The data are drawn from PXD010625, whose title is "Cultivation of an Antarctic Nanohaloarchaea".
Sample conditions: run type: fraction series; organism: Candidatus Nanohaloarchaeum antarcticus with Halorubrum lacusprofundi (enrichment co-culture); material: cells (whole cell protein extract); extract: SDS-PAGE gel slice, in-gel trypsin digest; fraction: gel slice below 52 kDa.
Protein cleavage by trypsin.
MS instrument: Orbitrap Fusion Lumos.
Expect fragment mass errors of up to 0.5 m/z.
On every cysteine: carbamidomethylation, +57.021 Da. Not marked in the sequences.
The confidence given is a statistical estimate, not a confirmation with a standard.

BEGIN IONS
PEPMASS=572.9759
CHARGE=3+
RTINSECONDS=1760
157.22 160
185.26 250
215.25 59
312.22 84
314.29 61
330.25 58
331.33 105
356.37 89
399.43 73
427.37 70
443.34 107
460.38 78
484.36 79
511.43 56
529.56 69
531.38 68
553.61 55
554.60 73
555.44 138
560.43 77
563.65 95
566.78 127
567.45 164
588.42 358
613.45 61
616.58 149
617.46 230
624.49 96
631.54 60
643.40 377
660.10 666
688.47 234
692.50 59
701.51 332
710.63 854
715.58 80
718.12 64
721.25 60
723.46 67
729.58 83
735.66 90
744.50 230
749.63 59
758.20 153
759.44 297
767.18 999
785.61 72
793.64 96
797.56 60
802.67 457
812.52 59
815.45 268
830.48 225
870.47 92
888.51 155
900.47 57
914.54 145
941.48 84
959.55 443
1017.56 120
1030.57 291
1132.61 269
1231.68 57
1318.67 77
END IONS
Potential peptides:
1. LALTSVDEEAAGSRLGK 0.99
Mods: none
Formula: C72H125N21O27
Error: +0.3 ppm
Matched intensity: 49%
Bond coverage: 12 of 16
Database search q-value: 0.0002
Residues whose order the peaks leave open: S13-K17
Ions assigned: 560.43 y5, 617.46 y6, 688.47 y7, 759.44 y8, 888.51 y9, 1017.56 y10, 1132.61 y11, 566.78 y11++, 1231.68 y12, 616.58 y12++, 1318.67 y13, 660.10 y13++, 710.63 y14++, 767.18 y15++, 802.67 y16++, 185.26 b2, 399.43 b4, 793.64 y16-H2O++, 157.22 a2